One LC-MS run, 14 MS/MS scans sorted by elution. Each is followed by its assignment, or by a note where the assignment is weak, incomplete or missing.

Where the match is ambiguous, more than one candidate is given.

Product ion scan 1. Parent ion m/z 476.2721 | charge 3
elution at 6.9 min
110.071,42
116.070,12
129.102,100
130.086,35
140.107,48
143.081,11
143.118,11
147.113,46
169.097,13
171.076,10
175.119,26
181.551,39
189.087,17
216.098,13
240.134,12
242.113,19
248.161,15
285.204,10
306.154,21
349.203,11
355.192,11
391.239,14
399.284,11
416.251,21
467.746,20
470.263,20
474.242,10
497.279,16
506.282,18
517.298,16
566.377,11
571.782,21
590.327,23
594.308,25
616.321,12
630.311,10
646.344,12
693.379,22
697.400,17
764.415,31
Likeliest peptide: RKPK(prop)SQETPATK, 0.85
Error: +0.3 ppm
Organism: Homo sapiens
Observed mass: 1425.794 Da
Annotation: 116.070 [y2-NH3^2]; 129.102 [y1-H2O]; 130.086 [y1-NH3]; 147.113 [y1]; 248.161 [y2]; 285.204 [b2]; 391.239 [b6^2]; 416.251 [y4]; 497.279 [b8-H2O^2]; 506.282 [b8^2]; 517.298 [y5]; 566.377 [b4]; 590.327 [b10^2]; 646.344 [y6]

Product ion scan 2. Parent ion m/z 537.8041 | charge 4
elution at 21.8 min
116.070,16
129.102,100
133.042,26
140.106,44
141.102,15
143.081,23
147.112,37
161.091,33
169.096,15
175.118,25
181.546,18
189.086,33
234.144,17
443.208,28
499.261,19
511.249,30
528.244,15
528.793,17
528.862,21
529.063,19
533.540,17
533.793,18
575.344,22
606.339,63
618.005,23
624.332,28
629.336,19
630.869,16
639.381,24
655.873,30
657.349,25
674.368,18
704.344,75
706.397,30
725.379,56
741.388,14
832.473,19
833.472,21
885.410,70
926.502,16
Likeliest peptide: unidentified
Observed mass: 2147.187 Da

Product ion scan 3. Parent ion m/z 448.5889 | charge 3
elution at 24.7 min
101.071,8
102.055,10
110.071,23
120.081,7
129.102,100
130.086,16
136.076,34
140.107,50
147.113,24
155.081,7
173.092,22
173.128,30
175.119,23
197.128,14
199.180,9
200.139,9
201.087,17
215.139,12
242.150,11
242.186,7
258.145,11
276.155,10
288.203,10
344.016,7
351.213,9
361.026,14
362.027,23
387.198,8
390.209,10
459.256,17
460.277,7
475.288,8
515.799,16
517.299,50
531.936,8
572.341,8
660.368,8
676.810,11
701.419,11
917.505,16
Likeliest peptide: AEIIADKQSGK(prop)K, 0.35
Observed mass: 1342.745 Da
Annotation: 101.071 [Q immonium]; 102.055 [E immonium]; 129.102 [y1-H2O]; 130.086 [y1-NH3]; 147.113 [y1]; 173.092 [a2]; 201.087 [b2]; 459.256 [y8^2]; 475.288 [y4]; 515.799 [y9^2]; 572.341 [y10^2]; 917.505 [y8]

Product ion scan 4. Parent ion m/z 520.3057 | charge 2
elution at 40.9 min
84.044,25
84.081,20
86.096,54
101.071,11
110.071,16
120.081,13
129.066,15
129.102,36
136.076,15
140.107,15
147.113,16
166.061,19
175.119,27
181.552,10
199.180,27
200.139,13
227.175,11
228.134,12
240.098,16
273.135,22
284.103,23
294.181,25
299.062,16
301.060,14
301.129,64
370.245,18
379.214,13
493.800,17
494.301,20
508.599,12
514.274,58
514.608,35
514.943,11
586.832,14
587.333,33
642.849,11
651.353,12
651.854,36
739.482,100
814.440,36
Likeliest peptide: no peptide assigned
Observed mass: 1038.597 Da

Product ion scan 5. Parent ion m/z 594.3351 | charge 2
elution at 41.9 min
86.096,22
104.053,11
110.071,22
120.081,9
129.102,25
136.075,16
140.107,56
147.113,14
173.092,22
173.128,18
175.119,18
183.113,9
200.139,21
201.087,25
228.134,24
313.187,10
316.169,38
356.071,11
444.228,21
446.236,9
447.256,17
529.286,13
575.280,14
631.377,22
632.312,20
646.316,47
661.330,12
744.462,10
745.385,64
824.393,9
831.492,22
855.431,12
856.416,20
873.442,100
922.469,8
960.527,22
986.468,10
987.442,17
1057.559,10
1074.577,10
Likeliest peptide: INESIK(prop)AQTK, 0.90
Error: -0.1 ppm
Organism: Homo sapiens
Observed mass: 1186.656 Da
Annotation: 86.096 [L/I immonium]; 129.102 [y1-H2O]; 147.113 [y1]; 200.139 [a2]; 228.134 [b2]; 447.256 [y4]; 631.377 [y5]; 744.462 [y6]; 831.492 [y7]; 960.527 [y8]; 1057.559 [y9-NH3]; 1074.577 [y9]

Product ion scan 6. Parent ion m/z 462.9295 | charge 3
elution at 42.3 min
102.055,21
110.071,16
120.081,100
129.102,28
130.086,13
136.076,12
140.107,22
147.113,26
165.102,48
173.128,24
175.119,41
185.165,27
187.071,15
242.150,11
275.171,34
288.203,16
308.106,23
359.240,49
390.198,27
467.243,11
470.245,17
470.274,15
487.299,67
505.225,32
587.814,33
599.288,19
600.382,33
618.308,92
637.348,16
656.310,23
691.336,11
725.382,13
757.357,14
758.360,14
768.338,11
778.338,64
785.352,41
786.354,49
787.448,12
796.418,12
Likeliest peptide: LVK(prop)GHAYSVTGAK, 0.90
Error: -0.0 ppm
Organism: Homo sapiens
Observed mass: 1385.767 Da
Annotation: 110.071 [H immonium]; 129.102 [y1-H2O]; 130.086 [y1-NH3]; 136.076 [Y immonium]; 147.113 [y1]; 185.165 [a2]; 275.171 [y3]; 390.198 [y8-NH3^2]; 467.243 [y9^2]; 587.814 [y11^2]; 637.348 [y12^2]; 725.382 [y7]; 796.418 [y8]

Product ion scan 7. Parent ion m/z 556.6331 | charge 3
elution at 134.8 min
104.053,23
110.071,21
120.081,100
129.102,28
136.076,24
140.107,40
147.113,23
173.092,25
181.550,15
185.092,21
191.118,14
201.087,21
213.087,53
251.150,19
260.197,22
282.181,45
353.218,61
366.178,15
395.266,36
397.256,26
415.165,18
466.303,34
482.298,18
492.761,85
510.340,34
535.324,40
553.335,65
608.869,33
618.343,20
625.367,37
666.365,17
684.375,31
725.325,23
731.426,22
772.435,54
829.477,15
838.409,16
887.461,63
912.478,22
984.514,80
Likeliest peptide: none found
Observed mass: 1666.877 Da

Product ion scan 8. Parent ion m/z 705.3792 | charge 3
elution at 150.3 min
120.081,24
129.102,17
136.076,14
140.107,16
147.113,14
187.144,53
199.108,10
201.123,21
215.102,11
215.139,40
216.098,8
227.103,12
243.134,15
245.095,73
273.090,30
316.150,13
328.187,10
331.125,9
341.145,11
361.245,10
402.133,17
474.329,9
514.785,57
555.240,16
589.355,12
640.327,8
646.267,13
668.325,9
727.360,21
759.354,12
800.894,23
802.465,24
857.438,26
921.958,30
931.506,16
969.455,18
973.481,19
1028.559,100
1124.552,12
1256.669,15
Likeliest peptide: TILSN(deam)QTVDIPENVDITLK, 0.85; alternatively TILSNQ(deam)TVDIPENVDITLK, 0.10
Same sequence; the site is what is uncertain.
Error: +0.2 ppm
Organism: Homo sapiens
Observed mass: 2113.116 Da
Annotation for the first candidate: 129.102 [y1-H2O]; 147.113 [y1]; 187.144 [a2]; 199.108 [int(PE-CO)]; 201.123 [int(LS)]; 215.102 [int(VD)]; 215.139 [b2]; 227.103 [int(PE)]; 316.150 [int(LSN(deam))]; 328.187 [int(VDI)]; 331.125 [int(SN(deam)Q)]; 341.145 [int(PEN)]; 361.245 [y3]; 474.329 [y4]; 514.785 [y9^2]; 555.240 [int(PENVD)]; 589.355 [y5]; 640.327 [b6-H2O]; 668.325 [int(PENVDI)]; 802.465 [y7]; 931.506 [y8]; 973.481 [b9]; 1028.559 [y9]; 1256.669 [y11]

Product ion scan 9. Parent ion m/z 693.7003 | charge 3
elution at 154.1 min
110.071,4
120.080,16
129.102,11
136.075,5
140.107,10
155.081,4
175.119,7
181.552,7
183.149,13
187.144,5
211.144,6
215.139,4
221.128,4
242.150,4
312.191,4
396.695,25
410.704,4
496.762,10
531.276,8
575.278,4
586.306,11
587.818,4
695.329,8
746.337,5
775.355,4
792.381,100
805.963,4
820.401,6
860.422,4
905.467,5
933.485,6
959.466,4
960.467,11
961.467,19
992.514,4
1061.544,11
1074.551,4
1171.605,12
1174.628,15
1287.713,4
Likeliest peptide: FKMDNK(prop)LQLIPGVC(cam)GFR, 0.35
Observed mass: 2078.079 Da
Annotation: 120.080 [F immonium]; 155.081 [int(PG)]; 175.119 [y1]; 183.149 [int(IP-CO)]; 211.144 [int(IP)]; 242.150 [int(LQ)]; 396.695 [y7^2]; 410.704 [b6^2]; 531.276 [b8^2]; 587.818 [b9^2]; 695.329 [y6]; 775.355 [y7-NH3]; 792.381 [y7]; 820.401 [b6]; 905.467 [y8]; 933.485 [b7]; 1061.544 [b8]; 1174.628 [b9]; 1287.713 [b10]

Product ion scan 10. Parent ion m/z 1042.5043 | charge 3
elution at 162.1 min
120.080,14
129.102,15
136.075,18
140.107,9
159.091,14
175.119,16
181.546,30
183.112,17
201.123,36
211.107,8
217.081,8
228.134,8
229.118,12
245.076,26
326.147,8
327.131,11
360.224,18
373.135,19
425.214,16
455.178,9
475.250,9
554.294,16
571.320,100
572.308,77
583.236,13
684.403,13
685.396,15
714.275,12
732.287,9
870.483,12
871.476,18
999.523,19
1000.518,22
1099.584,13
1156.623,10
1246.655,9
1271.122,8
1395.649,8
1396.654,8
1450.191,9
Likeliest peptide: EVDEQMLNVQNKNSSYFVEWIPN(deam)NVK, 0.85
Error: +3.2 ppm
Observed mass: 3124.491 Da
Annotation: 120.080 [F immonium]; 129.102 [y1-H2O]; 136.075 [Y immonium]; 159.091 [W immonium]; 201.123 [a2]; 211.107 [b2-H2O]; 217.081 [int(DE-CO)]; 228.134 [int(LN)]; 229.118 [b2]; 245.076 [int(DE)]; 327.131 [int(PN(deam)N)]; 360.224 [y3]; 373.135 [int(DEQ)]; 455.178 [b4-H2O]; 475.250 [y4]; 572.308 [y5]; 583.236 [b5-H2O]; 685.396 [y6]; 714.275 [b6-H2O]; 732.287 [b6]; 871.476 [y7]; 1000.518 [y8]; 1099.584 [y9]; 1246.655 [y10]

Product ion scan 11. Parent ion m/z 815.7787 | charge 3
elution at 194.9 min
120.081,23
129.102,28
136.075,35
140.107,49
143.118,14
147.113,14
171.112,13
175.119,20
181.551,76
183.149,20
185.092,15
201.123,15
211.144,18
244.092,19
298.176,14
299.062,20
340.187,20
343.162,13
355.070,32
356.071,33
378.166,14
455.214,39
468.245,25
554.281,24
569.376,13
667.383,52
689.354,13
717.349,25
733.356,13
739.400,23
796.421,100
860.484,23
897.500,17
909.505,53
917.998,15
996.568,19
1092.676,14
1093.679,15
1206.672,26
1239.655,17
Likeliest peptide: SGINLK(prop)DLVQDPSLLGGTISAYK, 0.25
Observed mass: 2444.314 Da
Annotation: 129.102 [y1-H2O]; 136.075 [Y immonium]; 147.113 [y1]; 298.176 [int(PSL)]; 343.162 [int(VQD)]; 468.245 [y4]; 739.400 [y7]; 796.421 [y8]; 897.500 [b8]; 909.505 [y9]; 996.568 [b9]; 1206.672 [y12]; 1239.655 [b11]

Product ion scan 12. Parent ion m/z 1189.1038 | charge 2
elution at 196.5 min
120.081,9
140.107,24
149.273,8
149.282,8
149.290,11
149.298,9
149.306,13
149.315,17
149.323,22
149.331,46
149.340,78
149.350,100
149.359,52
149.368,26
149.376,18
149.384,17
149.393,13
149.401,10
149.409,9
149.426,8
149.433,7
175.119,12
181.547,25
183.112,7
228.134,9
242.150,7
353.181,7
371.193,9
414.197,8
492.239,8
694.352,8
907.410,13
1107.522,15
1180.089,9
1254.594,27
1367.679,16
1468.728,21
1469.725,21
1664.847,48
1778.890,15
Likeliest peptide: QVEGK(prop)NPVTIFSLATNEMWR as its M+1 isotope, 0.90
Organism: Homo sapiens
Observed mass: 2376.193 Da (M+1 peak)
Annotation: 120.081 [F immonium]; 175.119 [y1]; 228.134 [b2]; 353.181 [int(EGK(prop)-H2O)]; 371.193 [int(EGK(prop))]; 414.197 [b4]; 492.239 [y3]; 694.352 [b6-H2O]; 907.410 [y7]; 1107.522 [y9]; 1180.089 [precursor-NH3^2]; 1254.594 [y10]; 1367.679 [y11]; 1468.728 [y12]; 1469.725 [y12 iso1]; 1664.847 [y14]; 1778.890 [y15]

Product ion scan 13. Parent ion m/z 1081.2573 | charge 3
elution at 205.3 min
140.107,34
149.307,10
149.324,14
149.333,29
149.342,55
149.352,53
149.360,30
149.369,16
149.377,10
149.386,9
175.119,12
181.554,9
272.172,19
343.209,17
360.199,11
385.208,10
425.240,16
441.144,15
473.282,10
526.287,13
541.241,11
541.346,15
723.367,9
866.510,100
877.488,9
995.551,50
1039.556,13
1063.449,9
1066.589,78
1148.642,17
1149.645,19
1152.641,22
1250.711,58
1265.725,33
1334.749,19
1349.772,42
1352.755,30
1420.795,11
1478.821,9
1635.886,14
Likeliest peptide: SLQELFLAHILSPWGAEVK(prop)AEPVEVVAPR, 0.90
Error: -1.4 ppm
Organism: Homo sapiens
Observed mass: 3240.750 Da
Annotation: 175.119 [y1]; 272.172 [y2]; 343.209 [y3]; 385.208 [int(K(prop)AE)]; 425.240 [int(PVEV)]; 541.241 [int(PWGAE)]; 541.346 [y5]; 866.510 [y8]; 995.551 [y9]; 1039.556 [b9]; 1066.589 [y10]; 1152.641 [b10]; 1250.711 [y11]; 1265.725 [b11]; 1334.749 [b12-H2O]; 1349.772 [y12]; 1352.755 [b12]; 1478.821 [y13]; 1635.886 [b14]

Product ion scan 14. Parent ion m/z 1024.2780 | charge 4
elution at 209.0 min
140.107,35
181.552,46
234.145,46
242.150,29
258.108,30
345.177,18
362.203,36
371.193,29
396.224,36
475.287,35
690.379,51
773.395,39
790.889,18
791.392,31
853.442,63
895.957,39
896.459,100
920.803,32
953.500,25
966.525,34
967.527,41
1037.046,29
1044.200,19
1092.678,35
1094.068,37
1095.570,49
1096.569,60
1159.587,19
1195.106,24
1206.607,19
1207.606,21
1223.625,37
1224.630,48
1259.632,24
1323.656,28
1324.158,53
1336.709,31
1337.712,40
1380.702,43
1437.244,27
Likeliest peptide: GITGVEDKESWHGK(prop)PLPK(prop)NMAEQIIQEIYSQIQSK, 0.20; alternatively GITGVEDK(prop)ESWHGKPLPK(prop)NMAEQIIQEIYSQIQSK, 0.15
Same sequence; the site is what is uncertain.
Observed mass: 4093.083 Da
Annotation for the first candidate: 234.145 [y2]; 345.177 [y3-NH3]; 362.203 [y3]; 371.193 [int(EQI)]; 396.224 [int(PK(prop)N)]; 475.287 [y4]; 690.379 [y6]; 790.889 [b14^2]; 791.392 [b14^2 iso1]; 853.442 [y7]; 895.957 [b16^2]; 966.525 [y8]; 1095.570 [y9]; 1096.569 [y9 iso1]; 1206.607 [y10-NH3]; 1207.606 [y10-NH3 iso1]; 1223.625 [y10]; 1224.630 [y10 iso1]; 1336.709 [y11]; 1337.712 [y11 iso1]

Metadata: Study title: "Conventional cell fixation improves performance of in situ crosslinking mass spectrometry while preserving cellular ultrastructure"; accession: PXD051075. Organisms in this study: Escherichia coli and Homo sapiens. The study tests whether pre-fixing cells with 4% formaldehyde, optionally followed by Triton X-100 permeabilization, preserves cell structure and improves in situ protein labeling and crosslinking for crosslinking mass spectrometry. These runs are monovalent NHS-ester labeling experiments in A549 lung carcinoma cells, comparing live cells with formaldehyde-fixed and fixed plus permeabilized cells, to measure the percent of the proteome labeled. Live, formaldehyde-fixed or fixed+permeabilized A549 cells labeled with 1 mM NHS ester for 30 min, Tris-quenched, formaldehyde reversed by boiling, SP3 cleanup, trypsin digest, C18 ZipTip; nanoLC C18 50 cm, Orbitrap Eclipse DDA stepped HCD. Recorded for this sample: strain: A549; material: cells; treatment: no fixation; dose: 1 mM labeling reagent; time: 30 min labeling; medium: Ham's F-12K with 10% FBS. The proteins were cleaved with trypsin. Note that the data were acquired on Orbitrap Eclipse with HCD fragmentation.